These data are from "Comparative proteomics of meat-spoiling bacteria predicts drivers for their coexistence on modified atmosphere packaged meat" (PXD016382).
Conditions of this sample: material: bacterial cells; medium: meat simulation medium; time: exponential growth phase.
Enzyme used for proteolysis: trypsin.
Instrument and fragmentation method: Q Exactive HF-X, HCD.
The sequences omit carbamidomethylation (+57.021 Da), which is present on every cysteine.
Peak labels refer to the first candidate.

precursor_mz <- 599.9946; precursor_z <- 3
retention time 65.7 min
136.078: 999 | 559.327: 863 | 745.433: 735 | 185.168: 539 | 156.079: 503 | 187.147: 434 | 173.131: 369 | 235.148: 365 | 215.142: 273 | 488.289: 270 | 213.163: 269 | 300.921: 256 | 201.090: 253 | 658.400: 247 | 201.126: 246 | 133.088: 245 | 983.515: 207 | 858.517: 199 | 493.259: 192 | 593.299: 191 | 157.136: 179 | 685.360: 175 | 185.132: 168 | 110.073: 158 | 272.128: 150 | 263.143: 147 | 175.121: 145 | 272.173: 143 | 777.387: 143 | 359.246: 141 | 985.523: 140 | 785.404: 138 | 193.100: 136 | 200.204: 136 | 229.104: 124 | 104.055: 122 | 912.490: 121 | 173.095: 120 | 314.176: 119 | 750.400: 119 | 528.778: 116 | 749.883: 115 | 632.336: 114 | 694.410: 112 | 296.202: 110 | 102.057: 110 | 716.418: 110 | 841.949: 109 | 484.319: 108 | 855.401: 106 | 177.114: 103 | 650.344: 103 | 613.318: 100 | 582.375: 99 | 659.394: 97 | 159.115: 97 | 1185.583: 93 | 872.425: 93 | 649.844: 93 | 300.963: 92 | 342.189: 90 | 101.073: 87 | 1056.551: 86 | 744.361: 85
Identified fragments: 136.078 = imm(Y); 559.327 = y5; 745.433 = y7; 235.148 = a2; 488.289 = y4; 658.400 = y6; 858.517 = y8; 272.128 = AEA internal; 263.143 = b2; 175.121 = y1; 777.387 = b7; 359.246 = y3; 314.176 = EAL internal; 102.057 = imm(E); 101.073 = imm(Q)
Shortlist:
- YVSLQDAYLSVAEALR [confident]
Calculated monoisotopic mass: 1796.9309 Da; Share of listed intensity explained: 37%; Bond coverage: 9 of 15; Measured neutral mass: 1796.962 Da; Residues whose order the peaks leave open: Y1-V2, S3-A7, A14-L15